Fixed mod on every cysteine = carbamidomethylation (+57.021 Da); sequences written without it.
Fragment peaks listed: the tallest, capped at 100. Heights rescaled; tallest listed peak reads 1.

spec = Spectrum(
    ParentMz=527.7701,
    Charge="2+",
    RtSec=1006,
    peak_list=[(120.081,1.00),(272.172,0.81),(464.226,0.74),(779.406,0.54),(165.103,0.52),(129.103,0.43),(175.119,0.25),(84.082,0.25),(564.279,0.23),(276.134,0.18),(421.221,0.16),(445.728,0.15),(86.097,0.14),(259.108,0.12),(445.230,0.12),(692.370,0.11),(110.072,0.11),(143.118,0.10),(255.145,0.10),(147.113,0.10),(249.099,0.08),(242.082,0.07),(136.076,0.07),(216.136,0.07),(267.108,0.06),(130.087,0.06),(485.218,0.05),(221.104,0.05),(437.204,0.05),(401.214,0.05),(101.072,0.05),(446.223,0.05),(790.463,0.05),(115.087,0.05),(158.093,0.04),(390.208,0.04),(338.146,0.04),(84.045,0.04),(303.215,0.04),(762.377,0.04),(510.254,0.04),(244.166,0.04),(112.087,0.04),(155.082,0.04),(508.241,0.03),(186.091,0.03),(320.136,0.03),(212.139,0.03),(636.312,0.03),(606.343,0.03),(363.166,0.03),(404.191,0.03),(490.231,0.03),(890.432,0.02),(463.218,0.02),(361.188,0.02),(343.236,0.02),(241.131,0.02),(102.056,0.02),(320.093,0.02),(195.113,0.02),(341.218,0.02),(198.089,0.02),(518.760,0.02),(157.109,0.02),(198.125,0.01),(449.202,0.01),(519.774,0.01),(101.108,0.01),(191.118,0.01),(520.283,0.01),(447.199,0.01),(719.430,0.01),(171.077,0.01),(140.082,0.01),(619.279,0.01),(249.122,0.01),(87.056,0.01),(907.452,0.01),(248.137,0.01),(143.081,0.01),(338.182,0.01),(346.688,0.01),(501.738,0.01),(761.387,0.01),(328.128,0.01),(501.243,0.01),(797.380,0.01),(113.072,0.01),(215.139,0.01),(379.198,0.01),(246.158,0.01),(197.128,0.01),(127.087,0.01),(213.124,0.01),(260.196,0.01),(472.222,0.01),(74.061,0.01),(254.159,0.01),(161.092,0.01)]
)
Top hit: FQSKYEPR
Estimated probability: 99%
Mods: none | Theoretical neutral mass: 1053.5243 Da | Mass error: +1.2 ppm | Share of listed intensity explained: 56% | Bonds covered: 7 of 7 | Source protein: Protein disulfide-isomerase A4 (PDIA4, P13667) | Location: 363-370 | Stretches of unproven order: none
Peaks accounted for: 120.081 immonium F, 272.172 y2, 779.406 y6, 175.119 y1, 84.082 immonium K-NH3, 564.279 y4, 276.134 b2, 445.728 y7-NH3(2+), 259.108 b2-NH3, 445.230 y7-H2O(2+), 692.370 y5, 255.145 y2-NH3, 136.076 immonium Y, 216.136 SK internal, 401.214 y3, 101.072 immonium Q, 158.093 y1-NH3, 390.208 y6(2+), 84.045 immonium E-H2O, 762.377 y6-NH3, 112.087 immonium R-NH3, 508.241 SKYE internal, 636.312 b5-H2O, 363.166 b3, 890.432 y7-NH3, 361.188 SKY-H2O internal, 102.056 immonium E, 518.760 p-H2O(2+), 157.109 y1-H2O, 198.125 SK-H2O internal, 101.108 immonium K, 907.452 y7, 248.137 a2, 338.182 y5-NH3(2+), 346.688 y5(2+), 761.387 y6-H2O, 379.198 SKY internal, 254.159 y2-H2O

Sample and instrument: The sample analysed here came from Homo sapiens. Tissue protein digested; peptides fractionated by basic reversed-phase LC into 12 fractions; label-free LC-MS/MS on Q Exactive (data-dependent acquisition), duplicate injections. The sample: material: lung tissue; clinical group: lung squamous cell carcinoma tumor; method: label-free LC-MS/MS, Q Exactive, basic reversed-phase fractionation; fraction: bRPLC fraction 03. Digestion: trypsin. Frag. method: HCD.